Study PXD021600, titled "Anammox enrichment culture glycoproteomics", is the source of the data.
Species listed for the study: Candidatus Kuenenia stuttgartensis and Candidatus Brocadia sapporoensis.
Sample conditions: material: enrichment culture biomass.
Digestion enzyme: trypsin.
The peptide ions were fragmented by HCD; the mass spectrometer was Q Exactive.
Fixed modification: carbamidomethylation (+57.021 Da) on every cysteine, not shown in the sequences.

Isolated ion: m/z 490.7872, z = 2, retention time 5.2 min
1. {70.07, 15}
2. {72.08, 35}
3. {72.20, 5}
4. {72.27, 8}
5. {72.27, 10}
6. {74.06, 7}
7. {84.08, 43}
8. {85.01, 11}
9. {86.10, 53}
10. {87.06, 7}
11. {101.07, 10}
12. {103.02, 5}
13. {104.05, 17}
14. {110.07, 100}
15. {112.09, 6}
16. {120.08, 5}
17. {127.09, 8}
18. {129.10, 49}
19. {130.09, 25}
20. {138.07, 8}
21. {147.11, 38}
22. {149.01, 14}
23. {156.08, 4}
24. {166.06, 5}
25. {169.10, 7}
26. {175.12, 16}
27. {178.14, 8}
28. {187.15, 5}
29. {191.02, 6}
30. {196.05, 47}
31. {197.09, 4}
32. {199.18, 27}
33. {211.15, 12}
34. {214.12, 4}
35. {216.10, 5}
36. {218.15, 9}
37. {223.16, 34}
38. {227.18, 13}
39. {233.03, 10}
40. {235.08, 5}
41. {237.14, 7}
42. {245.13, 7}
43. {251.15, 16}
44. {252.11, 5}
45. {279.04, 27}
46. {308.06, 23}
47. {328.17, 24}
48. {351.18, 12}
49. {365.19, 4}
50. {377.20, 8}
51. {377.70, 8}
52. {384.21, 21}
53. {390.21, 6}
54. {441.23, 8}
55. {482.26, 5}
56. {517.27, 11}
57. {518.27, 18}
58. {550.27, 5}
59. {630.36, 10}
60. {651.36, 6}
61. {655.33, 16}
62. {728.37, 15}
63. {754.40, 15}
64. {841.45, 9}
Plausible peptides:
  LIVHQNTR (confidence 98%)
Monoisotopic mass: 979.5563 Da; Precursor error: +3.6 ppm; Intensity explained: 37%; Cleavages seen: 5 of 7; Source protein: Biotin carboxylase (accC, Q1Q0S1); Taxon: Kuenenia stuttgartiensis; Residues the ladder does not order: N6-T7
What each peak is: 175.12: y1 +R, 390.21: y3 +NT, 518.27: y4 +Q, 655.33: y5 +H, 328.17: y5(2+), 754.40: y6 +V, 377.70: y6(2+), 227.18: b2 +LI, 199.18: a2, 365.19: int(VHQ), 72.08: V immonium, 74.06: T immonium, 86.10: L/I immonium, 87.06: N immonium, 101.07: Q immonium, 110.07: H immonium, 112.09: R-NH3 immonium